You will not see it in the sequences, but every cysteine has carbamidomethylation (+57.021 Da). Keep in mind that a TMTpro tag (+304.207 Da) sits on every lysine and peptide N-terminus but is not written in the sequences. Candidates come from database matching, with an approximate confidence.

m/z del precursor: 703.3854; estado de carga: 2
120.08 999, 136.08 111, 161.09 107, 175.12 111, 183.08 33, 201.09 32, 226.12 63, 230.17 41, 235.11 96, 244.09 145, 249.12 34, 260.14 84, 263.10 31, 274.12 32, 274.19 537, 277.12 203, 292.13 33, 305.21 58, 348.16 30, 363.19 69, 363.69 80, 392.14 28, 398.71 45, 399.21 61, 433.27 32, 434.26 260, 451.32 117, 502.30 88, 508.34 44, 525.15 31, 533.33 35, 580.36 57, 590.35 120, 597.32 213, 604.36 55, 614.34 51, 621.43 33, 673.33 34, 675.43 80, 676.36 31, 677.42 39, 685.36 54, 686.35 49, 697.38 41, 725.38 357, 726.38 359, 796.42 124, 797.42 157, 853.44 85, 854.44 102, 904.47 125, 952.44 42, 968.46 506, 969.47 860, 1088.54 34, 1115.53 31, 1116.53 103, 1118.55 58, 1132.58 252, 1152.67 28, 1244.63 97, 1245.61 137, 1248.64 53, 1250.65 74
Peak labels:
| m/z | ion |
|---|---|
| 175.12 | y1 +R |
| 274.19 | y2 +V |
| 502.30 | y4 +ID |
| 433.27 | b1 +Q |
| 676.36 | b3 +EN |
| 904.47 | b5 +LD |
| 1132.58 | b7 +ID |
| 305.21 | whole tag |
Potential peptides:
* QENLDIDVR - fairly high, 90%
Theoretical neutral mass: 1404.7533 Da
Backbone bonds with an ion: 5 of 8
Protein's organism: Mus musculus
Order not fixed by the main ion series: E2-N3, L4-D5, I6-D7

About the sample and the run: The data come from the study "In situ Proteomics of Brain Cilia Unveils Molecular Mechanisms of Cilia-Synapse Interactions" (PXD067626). Sample origin: Mus musculus. The sample: extract: streptavidin-enriched biotinylated proteins; fraction: fraction 1. Proteins were proteolysed with trypsin. Fragmentation = HCD.